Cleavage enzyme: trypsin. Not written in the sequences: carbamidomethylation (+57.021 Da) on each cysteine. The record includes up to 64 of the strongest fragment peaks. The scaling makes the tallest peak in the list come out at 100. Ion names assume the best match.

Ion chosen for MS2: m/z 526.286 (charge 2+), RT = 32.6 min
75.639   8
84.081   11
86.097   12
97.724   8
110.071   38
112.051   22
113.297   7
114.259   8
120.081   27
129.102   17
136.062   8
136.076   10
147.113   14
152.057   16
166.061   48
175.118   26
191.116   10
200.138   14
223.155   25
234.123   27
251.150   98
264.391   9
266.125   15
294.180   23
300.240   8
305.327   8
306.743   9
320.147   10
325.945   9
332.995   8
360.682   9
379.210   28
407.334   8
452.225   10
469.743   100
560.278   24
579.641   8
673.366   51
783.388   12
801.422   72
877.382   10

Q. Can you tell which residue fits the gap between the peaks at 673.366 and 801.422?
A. The separation is 128.056, consistent with glutamine (Q) at residue mass 128.059.

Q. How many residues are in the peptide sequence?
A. 8 residues long.

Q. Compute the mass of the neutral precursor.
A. 1050.557 Da, i.e. (m/z − 1.00728) × 2.

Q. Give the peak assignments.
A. 175.118 (y1+); 560.278 (y4+); 673.366 (y5+); 801.422 (y6+); 469.743 (y7++); 251.150 (b2+); 379.210 (b3+); 223.155 (a2+); 266.125 (internal-HQ); 86.097 (immonium L/I); 110.071 (immonium H)

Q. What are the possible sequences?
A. IHQIEQQR
Chance of being right: 99%

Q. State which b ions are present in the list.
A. b2 and b3.

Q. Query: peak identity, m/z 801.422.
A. What appears at m/z 801.422 is y6+, namely the last 6 residues (QIEQQR), charge 1+.

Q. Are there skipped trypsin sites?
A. None were missed.

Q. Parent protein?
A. Bifunctional protein PyrR (pyrR, P65943), residues 53 to 60.